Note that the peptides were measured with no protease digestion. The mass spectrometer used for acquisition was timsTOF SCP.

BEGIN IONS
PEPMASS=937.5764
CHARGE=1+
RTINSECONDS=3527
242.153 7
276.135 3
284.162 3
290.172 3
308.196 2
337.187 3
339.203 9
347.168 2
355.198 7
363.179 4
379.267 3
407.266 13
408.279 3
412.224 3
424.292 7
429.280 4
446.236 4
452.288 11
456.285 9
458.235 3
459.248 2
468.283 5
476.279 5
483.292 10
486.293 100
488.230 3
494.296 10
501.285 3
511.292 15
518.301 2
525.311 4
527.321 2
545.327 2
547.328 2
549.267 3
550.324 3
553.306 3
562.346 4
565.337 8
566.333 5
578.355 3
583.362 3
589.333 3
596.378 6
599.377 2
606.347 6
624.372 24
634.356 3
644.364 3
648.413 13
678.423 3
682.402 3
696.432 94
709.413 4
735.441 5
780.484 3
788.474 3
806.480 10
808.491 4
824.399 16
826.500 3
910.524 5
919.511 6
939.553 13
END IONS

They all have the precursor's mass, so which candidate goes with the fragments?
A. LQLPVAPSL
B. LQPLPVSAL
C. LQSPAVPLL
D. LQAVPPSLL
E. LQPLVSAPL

B, LQPLPVSAL.

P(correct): 0.99
Annotated peaks: 242.153 b2 | 284.162 internal PVS | 290.172 y3 | 308.196 internal PLP | 339.203 b3 | 355.198 internal PVSA | 407.266 internal PLPV | 424.292 a4 | 452.288 b4 | 468.283 y5-H2O | 486.293 y5 | 494.296 internal PLPVS | 565.337 internal PLPVSA | 566.333 internal PLPVSA 13C | 599.377 y6 | 648.413 b6 | 678.423 y7-H2O | 696.432 y7 | 735.441 b7 | 788.474 b8-H2O | 806.480 b8